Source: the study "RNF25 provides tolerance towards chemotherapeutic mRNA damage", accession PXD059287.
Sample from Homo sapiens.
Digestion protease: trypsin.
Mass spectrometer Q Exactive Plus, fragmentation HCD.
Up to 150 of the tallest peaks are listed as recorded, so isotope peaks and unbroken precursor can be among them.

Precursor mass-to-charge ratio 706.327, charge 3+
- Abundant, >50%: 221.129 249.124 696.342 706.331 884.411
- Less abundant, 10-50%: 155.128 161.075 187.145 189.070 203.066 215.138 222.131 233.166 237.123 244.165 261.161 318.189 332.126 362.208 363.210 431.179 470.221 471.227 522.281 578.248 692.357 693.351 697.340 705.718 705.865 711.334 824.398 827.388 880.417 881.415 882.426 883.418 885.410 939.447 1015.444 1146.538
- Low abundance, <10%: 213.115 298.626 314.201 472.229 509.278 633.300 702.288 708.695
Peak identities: 155.13: y1; 161.08: internal-MG-CO; 189.07: internal-MG; 203.07: internal-SD; 221.13: a2; 222.13: a2 isotope; 233.17: internal-FI-CO; 249.12: b2; 261.16: internal-FI; 318.19: y2; 362.21: b3; 431.18: internal-SDLD; 509.28: b4; 522.28: y4; 696.34: y6; 697.34: y6 isotope; 711.33: b6; 827.39: y7; 884.41: y8; 885.41: y8 isotope; 939.45: b8; 1015.44: y9
Peptide call: TFIFSDLDYMGMSSGFYK(+8.01)
Confidence: 99%
Formula: C92[13C]6H137N17[15N]2O29S2 | Calculated monoisotopic mass: 2115.9413 Da | Bond coverage: 12 of 17 | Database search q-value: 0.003 | From protein: Tryptophan--tRNA ligase, cytoplasmic (WARS1, P23381) | Location: 232-249 | Protein's organism: Homo sapiens | Precursor neutral mass: 2115.959 Da